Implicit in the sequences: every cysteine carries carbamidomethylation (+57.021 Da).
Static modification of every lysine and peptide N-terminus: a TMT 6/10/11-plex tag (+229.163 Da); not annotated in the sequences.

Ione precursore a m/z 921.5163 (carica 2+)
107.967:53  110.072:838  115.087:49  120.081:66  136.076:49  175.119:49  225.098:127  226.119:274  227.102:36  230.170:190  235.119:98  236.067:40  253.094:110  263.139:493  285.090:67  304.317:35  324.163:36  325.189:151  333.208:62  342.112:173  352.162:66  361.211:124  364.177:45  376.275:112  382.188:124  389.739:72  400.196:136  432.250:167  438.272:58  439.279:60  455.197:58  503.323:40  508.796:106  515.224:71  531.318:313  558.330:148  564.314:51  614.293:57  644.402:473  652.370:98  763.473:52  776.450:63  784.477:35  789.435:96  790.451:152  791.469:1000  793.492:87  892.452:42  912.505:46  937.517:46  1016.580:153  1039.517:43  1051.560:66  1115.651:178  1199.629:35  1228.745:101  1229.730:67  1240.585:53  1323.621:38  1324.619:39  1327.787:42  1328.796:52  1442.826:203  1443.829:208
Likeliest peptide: MAVLFPQVIVDHPF, almost certain, 99%
PTMs: only the fixed ones | Formula: C86[13C]4H137N18[15N]O20S | Calculated mass: 1841.0113 Da | Error: +3.7 ppm | Intensity explained: 75% | Bonds covered: 11 of 13 | Neutral mass: 1841.018 Da | Termini: one end was not made by the enzyme
Ions assigned: 791.469 (b5) | 110.072 (immonium H) | 263.139 (y2) | 644.402 (b4) | 531.318 (b3) | 226.119 (internal PQ) | 1443.829 (b11 isotope) | 1442.826 (b11) | 230.170 (intact tag) | 1115.651 (b8) | 432.250 (b2) | 1016.580 (b7) | 790.451 (b12 2+) | 325.189 (internal PQV) | 400.196 (y3) | 225.098 (internal DH-CO) | 361.211 (b1) | 382.188 (y3-H2O) | 253.094 (internal DH) | 1228.745 (b9) | 235.119 (internal HP) | 652.370 (internal PQVIVD) | 515.224 (y4) | 120.081 (immonium F) | 352.162 (internal VDH) | 1051.560 (y9) | 438.272 (internal PQVI) | 614.293 (y5) | 763.473 (a5) | 912.505 (parent-H2O 2+) | 503.323 (a3)

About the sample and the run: Species sampled: Rattus norvegicus. The sample: material: adenohypophysis; multiplexed conditions: negative control and GnRH (gonadorelin) treated. The digest was prepared with trypsin. How were the spectra acquired? On Q Exactive HF, using HCD.